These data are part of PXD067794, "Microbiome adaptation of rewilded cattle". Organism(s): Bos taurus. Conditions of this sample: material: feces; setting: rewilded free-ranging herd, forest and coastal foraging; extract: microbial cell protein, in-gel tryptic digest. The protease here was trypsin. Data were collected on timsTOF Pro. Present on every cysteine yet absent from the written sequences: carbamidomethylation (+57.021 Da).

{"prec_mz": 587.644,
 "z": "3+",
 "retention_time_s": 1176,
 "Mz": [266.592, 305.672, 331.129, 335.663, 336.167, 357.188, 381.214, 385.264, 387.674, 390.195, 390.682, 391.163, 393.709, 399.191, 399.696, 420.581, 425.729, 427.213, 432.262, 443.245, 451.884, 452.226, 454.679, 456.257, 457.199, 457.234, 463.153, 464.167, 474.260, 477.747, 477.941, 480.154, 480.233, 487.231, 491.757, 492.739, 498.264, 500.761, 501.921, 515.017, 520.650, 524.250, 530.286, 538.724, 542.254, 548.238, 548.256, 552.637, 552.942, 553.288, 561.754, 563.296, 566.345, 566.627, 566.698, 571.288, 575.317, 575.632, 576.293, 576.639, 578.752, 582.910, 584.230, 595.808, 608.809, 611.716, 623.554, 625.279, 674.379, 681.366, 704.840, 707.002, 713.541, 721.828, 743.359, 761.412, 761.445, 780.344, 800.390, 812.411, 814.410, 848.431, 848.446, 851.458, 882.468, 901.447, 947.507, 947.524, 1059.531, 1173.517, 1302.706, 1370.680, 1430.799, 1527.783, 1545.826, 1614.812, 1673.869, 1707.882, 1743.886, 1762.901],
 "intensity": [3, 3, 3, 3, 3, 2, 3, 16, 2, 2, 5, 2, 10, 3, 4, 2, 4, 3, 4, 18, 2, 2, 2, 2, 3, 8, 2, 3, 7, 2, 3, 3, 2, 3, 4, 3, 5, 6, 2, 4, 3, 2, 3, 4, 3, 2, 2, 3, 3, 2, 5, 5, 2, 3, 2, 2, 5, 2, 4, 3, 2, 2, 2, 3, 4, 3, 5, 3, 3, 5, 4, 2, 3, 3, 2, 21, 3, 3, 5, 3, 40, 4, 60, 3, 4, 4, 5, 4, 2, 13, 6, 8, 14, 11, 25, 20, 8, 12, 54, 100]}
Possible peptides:
#1 SQDKLNQVSSEIREK, 99%
Intensity explained: 35%
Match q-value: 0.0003
From protein: Very-long-chain 3-oxoacyl-CoA reductase (HSD17B12, F6RBM0)
Order not fixed by the main ion series: L5-Q7, E11-I12, R13-E14
Annotation: {"432.262": "y3", "674.379": "y5", "761.412": "y6", "381.214": "y6²⁺", "848.446": "y7", "947.524": "y8", "474.260": "y8²⁺", "1302.706": "y11", "1430.799": "y12", "1545.826": "y13", "1673.869": "y14", "331.129": "b3", "814.410": "b7", "457.234": "b8²⁺", "500.761": "b9²⁺", "1614.812": "b14", "1527.783": "y13-H2O", "399.191": "b7-NH3²⁺", "491.757": "b9-H2O²⁺"}